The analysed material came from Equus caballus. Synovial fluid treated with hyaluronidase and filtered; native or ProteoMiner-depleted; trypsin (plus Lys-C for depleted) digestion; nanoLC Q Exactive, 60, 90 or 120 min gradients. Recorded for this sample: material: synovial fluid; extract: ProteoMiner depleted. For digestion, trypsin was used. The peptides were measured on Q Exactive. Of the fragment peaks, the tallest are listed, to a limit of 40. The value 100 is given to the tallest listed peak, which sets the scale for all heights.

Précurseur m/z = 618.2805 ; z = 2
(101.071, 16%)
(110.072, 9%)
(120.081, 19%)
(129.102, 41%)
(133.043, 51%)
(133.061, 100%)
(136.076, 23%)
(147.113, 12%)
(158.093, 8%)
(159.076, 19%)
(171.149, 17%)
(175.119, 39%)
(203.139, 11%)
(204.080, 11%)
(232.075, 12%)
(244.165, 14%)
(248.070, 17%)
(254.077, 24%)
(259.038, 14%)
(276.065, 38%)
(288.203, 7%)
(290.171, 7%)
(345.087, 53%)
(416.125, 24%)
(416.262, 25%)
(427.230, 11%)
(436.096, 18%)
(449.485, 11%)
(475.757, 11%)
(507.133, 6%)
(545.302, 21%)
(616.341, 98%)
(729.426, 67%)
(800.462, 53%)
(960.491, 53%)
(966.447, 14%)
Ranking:
1) DC(+57.02)C(+57.02)AIAEQLR (99%)
Mods: carbamidomethylation on C2 and carbamidomethylation on C3
Chemical formula: C48H82N16O18S2
Theoretical neutral mass: 1234.5434 Da
Matched intensity: 55%
Bonds covered: 8 of 9
Protein: Complement C5 (C5, A0A9L0RMF3)
Position in protein: 730-739
Organism: Equus caballus
Stretches of unproven order: D1-C2
Peak labels:
(101.071, 16%) imm(Q)
(110.072, 9%) none
(120.081, 19%) none
(129.102, 41%) none
(133.043, 51%) imm(C(cam))
(133.061, 100%) none
(136.076, 23%) none
(147.113, 12%) none
(158.093, 8%) y1-NH3
(159.076, 19%) none
(171.149, 17%) none
(175.119, 39%) y1
(203.139, 11%) none
(204.080, 11%) internal C(+57.02)A-CO
(232.075, 12%) internal C(+57.02)A
(244.165, 14%) none
(248.070, 17%) a2
(254.077, 24%) none
(259.038, 14%) none
(276.065, 38%) b2
(288.203, 7%) y2
(290.171, 7%) none
(345.087, 53%) none
(416.125, 24%) none
(416.262, 25%) y3
(427.230, 11%) none
(436.096, 18%) b3
(449.485, 11%) none
(475.757, 11%) none
(507.133, 6%) b4
(545.302, 21%) y4
(616.341, 98%) y5
(729.426, 67%) y6
(800.462, 53%) y7
(960.491, 53%) y8
(966.447, 14%) none